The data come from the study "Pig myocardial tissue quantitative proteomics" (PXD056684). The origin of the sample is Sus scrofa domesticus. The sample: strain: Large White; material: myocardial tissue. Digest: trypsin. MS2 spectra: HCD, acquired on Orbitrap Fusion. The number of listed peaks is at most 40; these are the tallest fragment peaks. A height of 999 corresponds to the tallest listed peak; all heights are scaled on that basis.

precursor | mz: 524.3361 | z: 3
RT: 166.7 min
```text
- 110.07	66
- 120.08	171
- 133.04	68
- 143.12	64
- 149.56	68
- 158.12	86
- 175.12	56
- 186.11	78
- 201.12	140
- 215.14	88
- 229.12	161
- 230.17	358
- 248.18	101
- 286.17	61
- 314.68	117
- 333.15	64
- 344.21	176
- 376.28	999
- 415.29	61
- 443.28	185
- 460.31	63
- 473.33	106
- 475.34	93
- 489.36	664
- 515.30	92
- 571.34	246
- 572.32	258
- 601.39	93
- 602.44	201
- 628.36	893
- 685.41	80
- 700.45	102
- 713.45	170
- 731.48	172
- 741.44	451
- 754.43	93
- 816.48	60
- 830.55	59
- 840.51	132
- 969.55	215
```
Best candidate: [TMT6plex]-NVQGIVEILK[TMT6plex]
Posterior probability: 0.99
Mods: a TMT 6/10/11-plex tag on the N-terminus and a TMT 6/10/11-plex tag on K10
Molecular formula: C66[13C]8H129N15[15N]2O19
Calculated monoisotopic mass: 1569.9860 Da
Precursor error: +0.3 ppm
Share of listed intensity explained: 71%
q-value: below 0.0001
Order not fixed by the main ion series: none
Assigned peaks:
```text
- 110.07	66 ?
- 120.08	171 ?
- 133.04	68 ?
- 143.12	64 ?
- 149.56	68 ?
- 158.12	86 ?
- 175.12	56 ?
- 186.11	78 ?
- 201.12	140 int VE-CO
- 215.14	88 ?
- 229.12	161 int VE
- 230.17	358 cleaved tag
- 248.18	101 ?
- 286.17	61 ?
- 314.68	117 ?
- 333.15	64 ?
- 344.21	176 b1+
- 376.28	999 y1+
- 415.29	61 a2+
- 443.28	185 b2+
- 460.31	63 ?
- 473.33	106 ?
- 475.34	93 ?
- 489.36	664 y2+
- 515.30	92 ?
- 571.34	246 b3+
- 572.32	258 ?
- 601.39	93 ?
- 602.44	201 y3+
- 628.36	893 b4+
- 685.41	80 ?
- 700.45	102 ?
- 713.45	170 a5+
- 731.48	172 y4+
- 741.44	451 b5+
- 754.43	93 ?
- 816.48	60 ?
- 830.55	59 y5+
- 840.51	132 b6+
- 969.55	215 b7+
```